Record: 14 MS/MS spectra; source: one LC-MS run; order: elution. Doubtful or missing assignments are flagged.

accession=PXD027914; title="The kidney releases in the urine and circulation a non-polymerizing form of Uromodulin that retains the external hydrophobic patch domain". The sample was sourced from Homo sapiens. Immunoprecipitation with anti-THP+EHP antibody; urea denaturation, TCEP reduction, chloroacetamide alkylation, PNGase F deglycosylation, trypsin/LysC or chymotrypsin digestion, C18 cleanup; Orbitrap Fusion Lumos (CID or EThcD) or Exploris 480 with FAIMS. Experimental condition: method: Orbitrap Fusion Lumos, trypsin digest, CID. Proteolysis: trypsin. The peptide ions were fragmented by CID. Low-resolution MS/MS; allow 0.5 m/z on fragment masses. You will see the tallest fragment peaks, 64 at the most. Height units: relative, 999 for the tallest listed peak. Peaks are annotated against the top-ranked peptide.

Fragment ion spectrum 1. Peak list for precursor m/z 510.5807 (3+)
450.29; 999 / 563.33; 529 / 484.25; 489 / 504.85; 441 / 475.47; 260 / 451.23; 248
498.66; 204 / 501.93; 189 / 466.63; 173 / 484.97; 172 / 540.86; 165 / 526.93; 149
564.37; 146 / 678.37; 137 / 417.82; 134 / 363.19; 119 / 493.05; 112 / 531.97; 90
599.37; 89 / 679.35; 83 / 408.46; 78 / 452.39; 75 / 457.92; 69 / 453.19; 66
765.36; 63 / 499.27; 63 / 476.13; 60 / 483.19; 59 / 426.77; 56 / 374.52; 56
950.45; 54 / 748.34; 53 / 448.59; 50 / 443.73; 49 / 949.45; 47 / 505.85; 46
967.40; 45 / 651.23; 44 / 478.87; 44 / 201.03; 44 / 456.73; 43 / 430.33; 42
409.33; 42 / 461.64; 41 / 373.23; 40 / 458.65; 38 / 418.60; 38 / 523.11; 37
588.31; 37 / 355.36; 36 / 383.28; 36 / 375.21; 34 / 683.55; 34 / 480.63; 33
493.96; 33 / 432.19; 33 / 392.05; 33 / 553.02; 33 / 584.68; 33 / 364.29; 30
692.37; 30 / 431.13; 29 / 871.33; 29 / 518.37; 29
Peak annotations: no ion series assigned
Peptide call: unknown

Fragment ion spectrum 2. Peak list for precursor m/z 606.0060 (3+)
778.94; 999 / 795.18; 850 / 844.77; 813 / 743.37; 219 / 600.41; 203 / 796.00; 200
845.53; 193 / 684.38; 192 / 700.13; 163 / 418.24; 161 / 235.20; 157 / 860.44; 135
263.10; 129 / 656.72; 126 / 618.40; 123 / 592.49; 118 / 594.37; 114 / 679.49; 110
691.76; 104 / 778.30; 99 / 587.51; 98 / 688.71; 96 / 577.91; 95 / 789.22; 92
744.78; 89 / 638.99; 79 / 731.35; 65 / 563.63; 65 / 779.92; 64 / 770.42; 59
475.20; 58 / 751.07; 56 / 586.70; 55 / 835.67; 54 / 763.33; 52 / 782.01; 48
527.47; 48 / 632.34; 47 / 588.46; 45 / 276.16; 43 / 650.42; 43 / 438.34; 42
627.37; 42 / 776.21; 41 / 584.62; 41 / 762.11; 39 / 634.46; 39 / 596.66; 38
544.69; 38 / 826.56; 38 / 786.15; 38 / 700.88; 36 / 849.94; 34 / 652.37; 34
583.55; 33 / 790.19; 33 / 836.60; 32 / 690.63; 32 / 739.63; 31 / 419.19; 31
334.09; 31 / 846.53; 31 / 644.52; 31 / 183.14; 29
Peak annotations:
ion	m/z
y(15)++	795.18
y(16)++	844.77
b(13)++	700.13
y(4)	418.24
y(14)++	744.78
y(7)	763.33
b(10)++	527.47
y(6)	632.34
y(4) iso1	419.19
Peptide call: KVTVRPGESVMVN[Deamidated]ISAK
Certainty: high
Other candidates: none in contention

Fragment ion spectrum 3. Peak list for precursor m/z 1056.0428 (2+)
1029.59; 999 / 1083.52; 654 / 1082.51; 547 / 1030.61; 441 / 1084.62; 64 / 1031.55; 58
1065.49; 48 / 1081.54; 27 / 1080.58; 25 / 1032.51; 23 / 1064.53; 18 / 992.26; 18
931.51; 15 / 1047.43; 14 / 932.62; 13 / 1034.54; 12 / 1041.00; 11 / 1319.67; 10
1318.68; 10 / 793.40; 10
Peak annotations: no ion series assigned
Peptide call: LHTEAQIQEEGTVVELTGR as its M+1 isotope
Certainty: low
Other candidates: none in contention

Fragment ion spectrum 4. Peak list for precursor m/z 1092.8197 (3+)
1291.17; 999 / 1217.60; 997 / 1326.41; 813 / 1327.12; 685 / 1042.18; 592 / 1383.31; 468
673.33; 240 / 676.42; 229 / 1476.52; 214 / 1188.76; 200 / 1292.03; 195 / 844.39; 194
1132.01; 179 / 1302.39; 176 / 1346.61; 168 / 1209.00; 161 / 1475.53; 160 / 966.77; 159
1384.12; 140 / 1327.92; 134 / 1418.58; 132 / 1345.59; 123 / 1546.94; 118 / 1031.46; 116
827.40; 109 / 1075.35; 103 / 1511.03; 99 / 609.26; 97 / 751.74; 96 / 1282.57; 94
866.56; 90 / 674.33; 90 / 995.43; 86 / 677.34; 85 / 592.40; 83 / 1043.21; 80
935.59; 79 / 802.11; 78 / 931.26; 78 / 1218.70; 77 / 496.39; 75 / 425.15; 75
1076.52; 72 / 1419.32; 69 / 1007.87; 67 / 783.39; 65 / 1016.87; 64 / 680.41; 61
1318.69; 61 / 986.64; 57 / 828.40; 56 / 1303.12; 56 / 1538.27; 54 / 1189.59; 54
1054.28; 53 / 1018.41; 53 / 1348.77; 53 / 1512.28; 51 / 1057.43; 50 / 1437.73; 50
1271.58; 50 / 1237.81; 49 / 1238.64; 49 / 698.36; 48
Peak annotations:
ion	m/z
y(24)++	1326.41
y(6)	673.33
y(21)++	1188.76
b(9)	844.39
y(27)++	1475.53
b(18)++	966.77
y(26)++	1418.58
y(13)	1345.59
y(10)	1031.46
b(9)-NH3	827.40
y(28)++	1511.03
b(7)-NH3	609.26
y(14)++	751.74
y(16)++	866.56
y(6) iso1	674.33
y(15)++	802.11
y(17)++	931.26
b(5)-NH3	425.15
b(8)-NH3	680.41
b(9)-NH3 iso1	828.40
b(13)-NH3	1271.58
Peptide call: GQAANALAFGNSWQEETRPGC[Carbamidomethyl]GATEPGDC[Carbamidomethyl]PK
Certainty: fairly high
Other candidates: none in contention

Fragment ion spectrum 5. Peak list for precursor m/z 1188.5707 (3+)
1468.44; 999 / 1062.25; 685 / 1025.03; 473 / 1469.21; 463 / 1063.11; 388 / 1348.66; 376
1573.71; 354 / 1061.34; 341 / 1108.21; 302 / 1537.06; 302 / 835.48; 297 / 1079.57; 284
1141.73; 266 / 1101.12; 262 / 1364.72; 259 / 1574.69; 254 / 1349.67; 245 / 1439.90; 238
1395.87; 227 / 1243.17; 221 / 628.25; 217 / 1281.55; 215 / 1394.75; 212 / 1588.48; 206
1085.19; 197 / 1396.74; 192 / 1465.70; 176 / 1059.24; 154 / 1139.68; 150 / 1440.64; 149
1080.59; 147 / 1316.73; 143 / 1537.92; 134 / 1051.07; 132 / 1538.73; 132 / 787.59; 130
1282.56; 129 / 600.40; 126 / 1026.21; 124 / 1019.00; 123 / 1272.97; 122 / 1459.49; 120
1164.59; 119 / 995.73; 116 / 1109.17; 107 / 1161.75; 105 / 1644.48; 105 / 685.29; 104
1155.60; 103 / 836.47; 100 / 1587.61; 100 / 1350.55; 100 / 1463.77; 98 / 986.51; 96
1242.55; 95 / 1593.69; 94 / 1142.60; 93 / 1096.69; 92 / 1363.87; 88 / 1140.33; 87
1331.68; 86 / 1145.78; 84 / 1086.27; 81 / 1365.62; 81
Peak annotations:
ion	m/z
y(26)++	1468.44
y(27)+++	1025.03
y(12)	1348.66
y(14)	1573.71
b(19)++	1108.21
y(27)++	1537.06
y(7)	835.48
y(9)	1079.57
y(20)++	1141.73
y(29)+++	1101.12
b(24)++	1364.72
y(14) iso1	1574.69
y(12) iso1	1349.67
y(25)++	1439.90
b(5)	628.25
b(11)	1281.55
b(12)	1394.75
y(19)++	1085.19
b(13)	1465.70
y(9) iso1	1080.59
y(14)++	787.59
b(11) iso1	1282.56
y(22)++	1272.97
b(17)++	995.73
b(29)++	1644.48
b(6)	685.29
y(7) iso1	836.47
b(17)-H2O++	986.51
b(22)++	1242.55
b(14)	1593.69
Peptide call: VYDLHGSC[Carbamidomethyl]SYVLAQVC[Carbamidomethyl]HPKPGDEDFSIVLEK as its M+1 isotope
Certainty: medium
Other candidates: VYDLHGSC[Carbamidomethyl]SYVLAQ[Deamidated]VC[Carbamidomethyl]HPKPGDEDFSIVLEK (very low)

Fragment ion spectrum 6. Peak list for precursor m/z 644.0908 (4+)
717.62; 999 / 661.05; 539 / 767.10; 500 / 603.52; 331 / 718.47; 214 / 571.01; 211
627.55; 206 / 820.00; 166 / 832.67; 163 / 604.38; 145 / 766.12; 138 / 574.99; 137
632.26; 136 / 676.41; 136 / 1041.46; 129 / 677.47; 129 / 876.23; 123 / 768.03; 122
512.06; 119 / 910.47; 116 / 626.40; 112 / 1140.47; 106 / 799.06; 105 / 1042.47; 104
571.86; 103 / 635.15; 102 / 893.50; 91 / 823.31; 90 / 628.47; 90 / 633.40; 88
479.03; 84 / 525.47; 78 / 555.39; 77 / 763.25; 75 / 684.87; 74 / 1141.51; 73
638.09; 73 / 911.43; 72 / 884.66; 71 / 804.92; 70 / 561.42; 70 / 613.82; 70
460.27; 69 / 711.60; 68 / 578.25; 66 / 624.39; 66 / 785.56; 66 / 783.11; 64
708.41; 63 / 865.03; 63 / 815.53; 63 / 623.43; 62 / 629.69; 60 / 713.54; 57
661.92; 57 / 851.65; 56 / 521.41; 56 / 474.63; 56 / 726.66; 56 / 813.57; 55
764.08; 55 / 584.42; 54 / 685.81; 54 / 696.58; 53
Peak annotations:
ion	m/z
y(13)++	717.62
y(12)++	661.05
y(14)++	767.10
y(11)++	603.52
b(10)++	571.01
b(11)++	627.55
y(15)++	832.67
y(10)++	574.99
b(6)	676.41
b(9)	1041.46
y(16)++	876.23
b(8)	910.47
b(10)	1140.47
b(9) iso1	1042.47
b(8)-NH3	893.50
b(7)	823.31
b(12)++	684.87
b(10) iso1	1141.51
b(8) iso1	911.43
b(5)	561.42
b(4)	460.27
y(7)	785.56
b(13)++	713.54
b(15)++	813.57
Peptide call: KAFITN[Deamidated]FSMVIDGVTYPGNIKEK
Certainty: high
Other candidates: none in contention

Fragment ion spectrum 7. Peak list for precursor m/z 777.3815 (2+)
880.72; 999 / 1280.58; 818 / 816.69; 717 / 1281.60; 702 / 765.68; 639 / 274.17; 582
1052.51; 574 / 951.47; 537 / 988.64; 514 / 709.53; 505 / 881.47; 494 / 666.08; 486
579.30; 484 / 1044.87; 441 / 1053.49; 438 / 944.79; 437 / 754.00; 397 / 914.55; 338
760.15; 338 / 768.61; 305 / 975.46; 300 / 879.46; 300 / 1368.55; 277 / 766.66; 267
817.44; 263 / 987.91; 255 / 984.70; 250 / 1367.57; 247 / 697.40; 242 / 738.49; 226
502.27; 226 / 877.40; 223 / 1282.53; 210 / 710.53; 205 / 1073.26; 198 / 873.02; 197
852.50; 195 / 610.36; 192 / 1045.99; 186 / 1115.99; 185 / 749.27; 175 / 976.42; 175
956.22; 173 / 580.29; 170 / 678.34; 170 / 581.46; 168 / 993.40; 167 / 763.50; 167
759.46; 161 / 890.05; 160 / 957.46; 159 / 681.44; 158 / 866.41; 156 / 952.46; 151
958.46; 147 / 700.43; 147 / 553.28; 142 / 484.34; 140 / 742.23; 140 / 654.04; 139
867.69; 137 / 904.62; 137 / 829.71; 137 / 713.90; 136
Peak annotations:
ion	m/z
b(12)	1280.58
b(12) iso1	1281.60
y(3)	274.17
y(10)	1052.51
y(9)	951.47
y(6)	579.30
y(10) iso1	1053.49
p-H2O++	768.61
b(9)	975.46
b(13)	1367.57
b(5)	502.27
b(9) iso1	976.42
y(6) iso1	580.29
y(7)	678.34
y(9) iso1	952.46
b(5)-H2O	484.34
Peptide call: ESATITC[Carbamidomethyl]LVTGFSPA
Certainty: high
Other candidates: none in contention

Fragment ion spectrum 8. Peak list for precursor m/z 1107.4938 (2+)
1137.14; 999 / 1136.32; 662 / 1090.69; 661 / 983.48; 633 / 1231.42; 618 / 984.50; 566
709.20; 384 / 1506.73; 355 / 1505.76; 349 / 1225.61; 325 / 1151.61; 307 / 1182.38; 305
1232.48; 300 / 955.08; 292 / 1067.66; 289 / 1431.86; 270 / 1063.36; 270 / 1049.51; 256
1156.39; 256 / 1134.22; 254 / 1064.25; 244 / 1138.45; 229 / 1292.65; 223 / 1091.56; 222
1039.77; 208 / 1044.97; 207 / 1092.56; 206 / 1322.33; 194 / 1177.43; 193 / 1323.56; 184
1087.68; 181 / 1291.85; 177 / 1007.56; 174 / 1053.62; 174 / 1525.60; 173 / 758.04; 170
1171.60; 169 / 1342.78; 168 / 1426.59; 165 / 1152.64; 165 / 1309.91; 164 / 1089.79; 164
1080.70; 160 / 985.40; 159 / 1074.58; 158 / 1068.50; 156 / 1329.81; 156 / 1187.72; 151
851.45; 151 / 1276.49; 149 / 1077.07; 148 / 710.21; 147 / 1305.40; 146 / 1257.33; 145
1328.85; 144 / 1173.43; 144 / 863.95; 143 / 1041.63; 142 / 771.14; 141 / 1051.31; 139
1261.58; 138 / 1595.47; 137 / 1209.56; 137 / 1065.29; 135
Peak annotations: no ion series assigned
Peptide call: not identified

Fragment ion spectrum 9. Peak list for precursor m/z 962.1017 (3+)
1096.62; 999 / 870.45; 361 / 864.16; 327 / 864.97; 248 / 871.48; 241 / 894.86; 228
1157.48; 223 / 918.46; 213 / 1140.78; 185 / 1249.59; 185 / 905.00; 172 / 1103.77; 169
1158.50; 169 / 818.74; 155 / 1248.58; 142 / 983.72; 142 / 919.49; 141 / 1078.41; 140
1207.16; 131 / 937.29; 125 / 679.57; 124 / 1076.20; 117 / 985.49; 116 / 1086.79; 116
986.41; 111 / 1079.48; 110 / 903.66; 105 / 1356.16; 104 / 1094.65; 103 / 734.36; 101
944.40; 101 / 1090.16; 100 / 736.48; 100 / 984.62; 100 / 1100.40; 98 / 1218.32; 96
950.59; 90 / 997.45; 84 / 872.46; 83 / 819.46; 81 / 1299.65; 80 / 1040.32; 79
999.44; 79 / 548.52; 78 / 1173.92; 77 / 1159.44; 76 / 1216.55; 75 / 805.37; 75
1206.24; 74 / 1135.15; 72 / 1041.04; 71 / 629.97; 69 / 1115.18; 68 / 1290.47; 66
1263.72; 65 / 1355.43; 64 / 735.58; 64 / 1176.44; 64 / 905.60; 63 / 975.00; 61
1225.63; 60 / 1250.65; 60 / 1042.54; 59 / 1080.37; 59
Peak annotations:
ion	m/z
y(8)	870.45
b(16)++	864.16
y(8) iso1	871.48
y(11)	1157.48
b(9)	918.46
y(21)++ or b(22)-H2O++	1140.78
y(11) iso1	1158.50
y(15)++	818.74
b(12)	1248.58
b(9) iso1	919.49
b(10)	1078.41
b(23)++	1207.16
y(20)++	1076.20
y(9)	985.49
b(10) iso1	1079.48
b(7)	734.36
b(18)++	950.59
b(8)	805.37
b(24)++	1263.72
y(18)-H2O++	975.00
y(10)	1042.54
Peptide call: VPSSYAEALC[Carbamidomethyl]GLC[Carbamidomethyl]GN[Deamidated]FN[Deamidated]GDPADDLALR
Certainty: medium
Other candidates: none in contention

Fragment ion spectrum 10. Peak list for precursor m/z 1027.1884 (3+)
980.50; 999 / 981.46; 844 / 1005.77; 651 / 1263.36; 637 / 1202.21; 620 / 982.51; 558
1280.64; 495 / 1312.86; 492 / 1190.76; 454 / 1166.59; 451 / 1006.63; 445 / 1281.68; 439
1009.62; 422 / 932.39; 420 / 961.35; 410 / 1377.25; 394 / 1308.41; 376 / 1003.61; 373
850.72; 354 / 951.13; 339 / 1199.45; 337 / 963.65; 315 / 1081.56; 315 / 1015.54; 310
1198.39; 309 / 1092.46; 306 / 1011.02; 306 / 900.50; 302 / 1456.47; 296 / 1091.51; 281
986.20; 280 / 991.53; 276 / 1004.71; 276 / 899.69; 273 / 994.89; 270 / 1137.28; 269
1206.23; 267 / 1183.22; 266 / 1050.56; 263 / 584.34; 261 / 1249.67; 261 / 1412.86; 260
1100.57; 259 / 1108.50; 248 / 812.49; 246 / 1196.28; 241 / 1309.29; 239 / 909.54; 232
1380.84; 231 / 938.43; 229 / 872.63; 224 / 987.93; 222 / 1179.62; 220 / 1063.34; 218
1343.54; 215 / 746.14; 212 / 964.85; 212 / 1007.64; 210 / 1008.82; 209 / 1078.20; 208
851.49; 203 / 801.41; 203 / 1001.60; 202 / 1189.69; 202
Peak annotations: no ion series assigned
Peptide call: no confident match

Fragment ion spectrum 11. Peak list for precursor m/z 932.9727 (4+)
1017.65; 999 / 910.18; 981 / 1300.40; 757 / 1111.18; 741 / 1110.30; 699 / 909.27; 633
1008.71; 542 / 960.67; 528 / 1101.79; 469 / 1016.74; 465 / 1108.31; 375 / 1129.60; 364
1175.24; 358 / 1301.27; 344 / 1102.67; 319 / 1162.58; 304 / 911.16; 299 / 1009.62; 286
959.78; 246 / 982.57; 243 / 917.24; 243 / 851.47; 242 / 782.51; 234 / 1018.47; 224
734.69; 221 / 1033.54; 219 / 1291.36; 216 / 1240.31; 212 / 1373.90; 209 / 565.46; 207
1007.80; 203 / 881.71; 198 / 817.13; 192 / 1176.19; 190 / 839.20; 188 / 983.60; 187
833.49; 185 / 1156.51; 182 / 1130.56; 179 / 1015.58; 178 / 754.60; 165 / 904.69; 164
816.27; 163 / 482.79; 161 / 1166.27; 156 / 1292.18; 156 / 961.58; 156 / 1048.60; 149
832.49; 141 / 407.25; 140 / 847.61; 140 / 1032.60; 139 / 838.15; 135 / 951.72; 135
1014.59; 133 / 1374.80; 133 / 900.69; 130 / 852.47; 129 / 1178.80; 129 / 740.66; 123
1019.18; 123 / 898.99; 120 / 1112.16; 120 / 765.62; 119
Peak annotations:
ion	m/z
y(22)++	1300.40
y(28)+++	1108.31
b(9)	1129.60
b(8)	982.57
y(7)	851.47
b(17)++ or y(9)-H2O	1033.54
y(23)++	1373.90
b(9)++	565.46
b(8) iso1	983.60
y(7)-H2O	833.49
b(9) iso1	1130.56
b(15)++	904.69
b(3)	407.25
y(7) iso1	852.47
Peptide call: RHILQ[Deamidated]VHPFSMDFTPEERQTILEAYEEAALR as its M+1 isotope
Certainty: very low
Other candidates: RHILQVHPFSMDFTPEERQ[Deamidated]TILEAYEEAALR as its M+1 isotope (very low)

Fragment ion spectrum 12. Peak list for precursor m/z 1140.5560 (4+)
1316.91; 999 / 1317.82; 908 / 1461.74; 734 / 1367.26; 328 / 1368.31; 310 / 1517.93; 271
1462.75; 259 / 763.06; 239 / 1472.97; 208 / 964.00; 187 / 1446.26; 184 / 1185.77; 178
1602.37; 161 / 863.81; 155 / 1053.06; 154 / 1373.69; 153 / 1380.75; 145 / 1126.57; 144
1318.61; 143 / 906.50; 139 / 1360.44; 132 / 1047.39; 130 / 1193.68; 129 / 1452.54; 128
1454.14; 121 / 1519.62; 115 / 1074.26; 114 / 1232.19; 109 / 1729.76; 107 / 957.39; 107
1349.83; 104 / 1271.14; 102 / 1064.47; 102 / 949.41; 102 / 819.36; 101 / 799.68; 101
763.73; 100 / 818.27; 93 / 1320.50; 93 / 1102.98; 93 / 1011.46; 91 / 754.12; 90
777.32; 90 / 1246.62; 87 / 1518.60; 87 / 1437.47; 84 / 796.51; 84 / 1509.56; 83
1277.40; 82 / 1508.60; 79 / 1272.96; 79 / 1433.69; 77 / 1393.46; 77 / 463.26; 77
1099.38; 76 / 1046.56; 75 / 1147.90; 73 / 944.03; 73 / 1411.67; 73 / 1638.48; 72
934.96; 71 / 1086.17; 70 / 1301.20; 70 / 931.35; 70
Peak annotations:
ion	m/z
y(22)++	1316.91
y(23)++	1367.26
y(26)++	1517.93
b(14)++	763.06
b(18)++	964.00
y(33)+++	1271.14
b(15)++	819.36
b(28)++	1518.60
b(4)	463.26
Peptide call: HLIVTPSGC[Carbamidomethyl]GEQNMIGMTPTVIAVHYLDETEQWEKFGLEK as its M+1 isotope
Certainty: low
Other candidates: HLIVTPSGC[Carbamidomethyl]GEQNMIGMTPTVIAVHYLDETEQ[Deamidated]WEKFGLEK (very low)

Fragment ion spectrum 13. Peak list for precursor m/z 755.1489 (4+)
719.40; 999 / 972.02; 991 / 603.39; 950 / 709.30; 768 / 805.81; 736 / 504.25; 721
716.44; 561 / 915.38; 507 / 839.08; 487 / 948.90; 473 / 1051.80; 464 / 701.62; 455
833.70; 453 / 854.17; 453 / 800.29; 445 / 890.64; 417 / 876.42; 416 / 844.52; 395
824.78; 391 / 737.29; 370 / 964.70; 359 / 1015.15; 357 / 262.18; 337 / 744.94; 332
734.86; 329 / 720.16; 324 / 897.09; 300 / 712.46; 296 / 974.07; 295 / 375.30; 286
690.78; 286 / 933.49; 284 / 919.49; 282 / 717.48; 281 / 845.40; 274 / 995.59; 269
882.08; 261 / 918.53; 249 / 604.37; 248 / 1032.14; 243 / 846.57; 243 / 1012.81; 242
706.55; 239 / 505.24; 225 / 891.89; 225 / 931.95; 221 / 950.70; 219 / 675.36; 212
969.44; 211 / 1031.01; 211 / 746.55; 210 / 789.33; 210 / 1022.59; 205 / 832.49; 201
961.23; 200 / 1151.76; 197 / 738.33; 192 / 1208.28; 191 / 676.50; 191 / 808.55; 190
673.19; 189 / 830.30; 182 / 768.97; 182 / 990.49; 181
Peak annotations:
ion	m/z
y(5)	603.39
y(4)	504.25
y(6)	716.44
y(15)++	833.70
y(7)	844.52
y(17)++	964.70
y(18)++	1015.15
y(2)	262.18
b(18)-H2O++	897.09
y(3)	375.30
y(6) iso1	717.48
y(7) iso1	845.40
y(16)-H2O++	882.08
b(9)	918.53
y(5) iso1	604.37
y(4) iso1	505.24
b(20)++	1031.01
b(22)++	1151.76
b(23)++	1208.28
Peptide call: VVHAVEVALATFNAESN[Deamidated]GSYLQLVEISR
Certainty: low
Other candidates: VVHAVEVALATFN[Deamidated]AESNGSYLQLVEISR (very low); VVHAVEVALATFNAESNGSYLQLVEISR as its M+1 isotope (very low)

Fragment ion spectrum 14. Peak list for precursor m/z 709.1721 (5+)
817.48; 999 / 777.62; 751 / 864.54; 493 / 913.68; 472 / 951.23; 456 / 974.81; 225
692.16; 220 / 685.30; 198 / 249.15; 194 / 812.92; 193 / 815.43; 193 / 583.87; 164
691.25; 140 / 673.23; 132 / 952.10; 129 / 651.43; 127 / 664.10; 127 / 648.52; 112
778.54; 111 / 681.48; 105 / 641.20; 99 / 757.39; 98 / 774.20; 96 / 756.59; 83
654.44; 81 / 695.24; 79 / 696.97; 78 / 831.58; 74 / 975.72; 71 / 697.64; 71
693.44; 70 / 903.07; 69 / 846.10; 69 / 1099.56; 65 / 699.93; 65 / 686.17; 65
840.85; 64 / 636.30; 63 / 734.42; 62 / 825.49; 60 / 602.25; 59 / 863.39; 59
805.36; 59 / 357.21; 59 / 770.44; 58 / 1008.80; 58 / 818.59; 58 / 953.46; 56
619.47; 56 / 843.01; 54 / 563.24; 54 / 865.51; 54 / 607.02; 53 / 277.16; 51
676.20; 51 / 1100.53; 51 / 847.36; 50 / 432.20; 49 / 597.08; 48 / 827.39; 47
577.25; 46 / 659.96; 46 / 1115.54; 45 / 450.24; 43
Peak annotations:
ion	m/z
y(22)+++	864.54
y(23)+++	913.68
y(24)+++ or b(9)	951.23
a(2)	249.15
y(21)+++	815.43
b(7)	691.25
b(7)-H2O	673.23
y(17)+++	664.10
y(15)++	903.07
b(15)++	805.36
b(2)	277.16
y(7)	827.39
b(20)++	1115.54
Peptide call: YLGNATAIFFLPDEGKLQ[Deamidated]HLENELTHDIITK
Certainty: very low
Other candidates: YLGN[Deamidated]ATAIFFLPDEGKLQHLENELTHDIITK (very low); YLGNATAIFFLPDEGKLQHLEN[Deamidated]ELTHDIITK (very low); YLGNATAIFFLPDEGKLQHLENELTHDIITK as its M+1 isotope (very low)